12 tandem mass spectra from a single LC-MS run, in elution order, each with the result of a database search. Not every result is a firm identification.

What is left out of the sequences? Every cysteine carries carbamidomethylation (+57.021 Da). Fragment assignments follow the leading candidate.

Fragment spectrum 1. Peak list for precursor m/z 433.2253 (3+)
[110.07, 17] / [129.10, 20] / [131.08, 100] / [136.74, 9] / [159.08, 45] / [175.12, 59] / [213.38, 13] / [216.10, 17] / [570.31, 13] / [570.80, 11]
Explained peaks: 110.07 -> imm H, 131.08 -> a2, 159.08 -> b2, 175.12 -> y1, 216.10 -> b3, 570.31 -> y10^2
Suggested sequence: SAGVVHSVDRDR 0.90
Elemental formula: C52H88N20O19 | Precursor error: +0.5 ppm | Matched intensity: 83%

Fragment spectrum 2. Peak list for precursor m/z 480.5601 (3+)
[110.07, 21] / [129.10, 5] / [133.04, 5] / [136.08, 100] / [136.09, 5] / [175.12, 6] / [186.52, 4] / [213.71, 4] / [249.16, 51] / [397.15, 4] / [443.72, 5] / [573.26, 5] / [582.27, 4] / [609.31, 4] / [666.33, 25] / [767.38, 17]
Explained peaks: 110.07 -> imm H, 136.08 -> imm Y, 175.12 -> y1, 249.16 -> a2, 397.15 -> int(DSGH), 443.72 -> y8-H2O^2, 573.26 -> y11-H2O^2, 582.27 -> y11^2, 609.31 -> y5, 666.33 -> y6, 767.38 -> y7
Suggested sequence: YLDSGHTGPEHAR 0.90
Elemental formula: C61H90N20O21 | Precursor error: -0.3 ppm | Matched intensity: 91%

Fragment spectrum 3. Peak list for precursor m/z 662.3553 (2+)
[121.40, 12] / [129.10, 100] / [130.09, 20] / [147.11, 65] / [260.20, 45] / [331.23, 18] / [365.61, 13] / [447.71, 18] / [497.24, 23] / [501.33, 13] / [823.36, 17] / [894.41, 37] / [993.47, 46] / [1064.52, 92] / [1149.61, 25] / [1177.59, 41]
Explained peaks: 129.10 -> y1-H2O, 130.09 -> y1-NH3, 147.11 -> y1, 260.20 -> y2, 331.23 -> y3, 447.71 -> b8^2, 497.24 -> b9^2, 501.33 -> y5, 823.36 -> b7, 894.41 -> b8, 993.47 -> b9, 1064.52 -> b10, 1149.61 -> a11, 1177.59 -> b11
Suggested sequence: AIHDRDDAVALK 0.90
Elemental formula: C56H94N18O19 | Precursor error: +1.3 ppm | Matched intensity: 96%

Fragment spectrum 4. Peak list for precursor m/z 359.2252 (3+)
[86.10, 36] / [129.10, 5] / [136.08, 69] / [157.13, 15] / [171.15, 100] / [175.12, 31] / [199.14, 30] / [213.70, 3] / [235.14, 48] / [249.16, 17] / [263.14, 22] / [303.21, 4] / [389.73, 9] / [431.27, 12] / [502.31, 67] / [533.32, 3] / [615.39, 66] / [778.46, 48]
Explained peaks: 86.10 -> imm L/I, 136.08 -> imm Y, 171.15 -> a2, 175.12 -> y1, 199.14 -> b2, 235.14 -> int(VY-CO), 263.14 -> int(VY), 303.21 -> y2, 389.73 -> y6^2, 431.27 -> y3, 502.31 -> y4, 615.39 -> y5, 778.46 -> y6
Suggested sequence: VVVYIAQKR 0.99
Elemental formula: C50H86N14O12 | Precursor error: -1.1 ppm | Matched intensity: 93%

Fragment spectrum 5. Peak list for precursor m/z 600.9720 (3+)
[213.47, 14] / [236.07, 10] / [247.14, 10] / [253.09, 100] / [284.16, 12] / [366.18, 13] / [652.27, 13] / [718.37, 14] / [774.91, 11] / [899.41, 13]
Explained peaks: 253.09 -> b2, 366.18 -> b3, 718.37 -> y12^2, 774.91 -> y13^2
Suggested sequence: DHIEGNYKVEGDLRR 0.60 / anything else 0.40

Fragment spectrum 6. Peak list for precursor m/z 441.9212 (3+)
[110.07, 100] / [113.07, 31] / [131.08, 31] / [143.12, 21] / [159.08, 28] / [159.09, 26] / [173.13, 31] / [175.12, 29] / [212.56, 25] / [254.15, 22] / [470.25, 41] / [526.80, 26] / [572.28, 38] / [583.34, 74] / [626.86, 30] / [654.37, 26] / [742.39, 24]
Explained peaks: 110.07 -> imm H, 131.08 -> a2, 159.08 -> b2, 175.12 -> y1, 254.15 -> b3-H2O, 526.80 -> y9^2, 583.34 -> y10^2, 626.86 -> y11^2
Suggested sequence: ASLLLRDSVHGR 0.90
Elemental formula: C56H98N20O17 | Precursor error: -0.1 ppm | Matched intensity: 56%

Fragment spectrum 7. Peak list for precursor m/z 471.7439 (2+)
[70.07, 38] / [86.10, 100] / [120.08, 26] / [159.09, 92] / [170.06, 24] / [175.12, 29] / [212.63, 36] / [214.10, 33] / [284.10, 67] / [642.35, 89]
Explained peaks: 70.07 -> imm P, 86.10 -> imm L/I, 159.09 -> imm W, 175.12 -> y1, 284.10 -> b2-NH3, 642.35 -> y5
Suggested sequence: WNPEQLR 0.90
Elemental formula: C42H63N13O12 | Precursor error: +1.4 ppm | Matched intensity: 78%

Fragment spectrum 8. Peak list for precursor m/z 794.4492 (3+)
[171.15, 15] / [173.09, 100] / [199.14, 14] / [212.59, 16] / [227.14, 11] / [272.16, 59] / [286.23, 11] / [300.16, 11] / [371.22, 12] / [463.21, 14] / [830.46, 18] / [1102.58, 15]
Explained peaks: 171.15 -> int(VV-CO), 173.09 -> b2, 199.14 -> int(VV), 272.16 -> b3, 300.16 -> int(EGL), 371.22 -> b4, 830.46 -> y7
Suggested sequence: TAVVEGLAQAIVKGDVPETLKDK 0.60 / anything else 0.40

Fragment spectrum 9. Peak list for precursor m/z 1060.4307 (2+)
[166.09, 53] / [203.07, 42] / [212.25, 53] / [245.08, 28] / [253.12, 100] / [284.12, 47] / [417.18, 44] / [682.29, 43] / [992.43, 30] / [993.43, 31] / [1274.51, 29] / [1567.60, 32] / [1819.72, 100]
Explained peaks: 166.09 -> y1, 203.07 -> b2, 245.08 -> int(ED), 253.12 -> y2, 284.12 -> b3-H2O, 417.18 -> int(PGFD), 1274.51 -> y11
Suggested sequence: DSVPGFDGAHFYGGSEDESF 0.60 / anything else 0.40

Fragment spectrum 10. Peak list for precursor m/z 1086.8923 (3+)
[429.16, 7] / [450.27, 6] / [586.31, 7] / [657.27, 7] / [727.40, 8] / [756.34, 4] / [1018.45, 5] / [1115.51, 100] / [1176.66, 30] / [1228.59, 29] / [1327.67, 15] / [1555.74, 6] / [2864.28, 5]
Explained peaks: 429.16 -> int(PTDD), 450.27 -> int(PPAAI), 586.31 -> y4, 657.27 -> int(PTDDVE), 727.40 -> b7, 1018.45 -> y8, 1115.51 -> y9, 1176.66 -> b12, 1228.59 -> y10, 1327.67 -> y11
Suggested sequence: TKLPDTAPPAAIPTDDVEVVLPESTDQWPR 0.60 / anything else 0.40

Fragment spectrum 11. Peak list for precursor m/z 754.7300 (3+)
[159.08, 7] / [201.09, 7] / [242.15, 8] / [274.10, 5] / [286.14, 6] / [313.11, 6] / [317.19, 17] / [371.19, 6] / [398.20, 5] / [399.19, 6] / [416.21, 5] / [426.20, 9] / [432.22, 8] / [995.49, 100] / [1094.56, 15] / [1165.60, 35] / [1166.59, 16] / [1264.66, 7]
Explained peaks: 159.08 -> b2, 201.09 -> int(AE), 242.15 -> int(LQ), 274.10 -> int(TGD), 286.14 -> int(GDL), 313.11 -> b4-H2O, 317.19 -> y3, 371.19 -> int(ELQ), 426.20 -> b5-H2O, 432.22 -> y4, 995.49 -> y9, 1094.56 -> y10, 1165.60 -> y11, 1264.66 -> y12
Suggested sequence: GTGDLLAELQVAVPTHLDDAAR 0.90
Elemental formula: C97H160N28O34 | Precursor error: +1.3 ppm | Matched intensity: 88%

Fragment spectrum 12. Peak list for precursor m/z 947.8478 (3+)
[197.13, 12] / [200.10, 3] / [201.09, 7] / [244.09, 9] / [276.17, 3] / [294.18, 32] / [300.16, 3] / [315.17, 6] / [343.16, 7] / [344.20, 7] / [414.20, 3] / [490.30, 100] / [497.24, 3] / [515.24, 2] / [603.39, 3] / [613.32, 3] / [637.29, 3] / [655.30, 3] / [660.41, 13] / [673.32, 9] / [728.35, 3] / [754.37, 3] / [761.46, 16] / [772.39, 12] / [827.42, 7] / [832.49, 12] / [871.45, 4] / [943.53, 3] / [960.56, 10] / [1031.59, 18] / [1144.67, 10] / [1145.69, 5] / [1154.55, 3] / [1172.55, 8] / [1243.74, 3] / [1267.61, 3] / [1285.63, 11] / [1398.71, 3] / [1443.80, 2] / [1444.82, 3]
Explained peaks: 197.13 -> y3^2, 200.10 -> int(AQ), 201.09 -> int(AE), 244.09 -> b3, 276.17 -> y2-H2O, 294.18 -> y2, 300.16 -> int(EGL), 315.17 -> a4, 343.16 -> b4, 344.20 -> int(PVF), 414.20 -> b5, 490.30 -> y4, 497.24 -> b6-H2O, 515.24 -> b6, 603.39 -> y5, 655.30 -> b8-H2O, 660.41 -> y6, 673.32 -> b8, 754.37 -> b9-H2O, 761.46 -> y7, 772.39 -> b9, 832.49 -> y8, 871.45 -> b10, 943.53 -> y9-NH3, 960.56 -> y9, 1031.59 -> y10, 1144.67 -> y11, 1172.55 -> b13, 1243.74 -> y12, 1267.61 -> b14-H2O, 1285.63 -> b14, 1398.71 -> b15, 1443.80 -> y14
Suggested sequence: AGDVATSAVVDEGLIAEVLAQATGIPVFK 0.99
Elemental formula: C127H209N31O42 | Precursor error: +1.6 ppm | Matched intensity: 93%

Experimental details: The biological material was derived from Microbacterium sp. Proteins separated briefly by SDS-PAGE, excised as polyacrylamide bands, trypsin-digested; peptides analysed by nanoLC-MS/MS on a Q Exactive HF with a 180-min gradient. Recorded for this sample: strain: Viu2A. Proteins were proteolysed with trypsin. What were the spectra measured on? Q Exactive HF.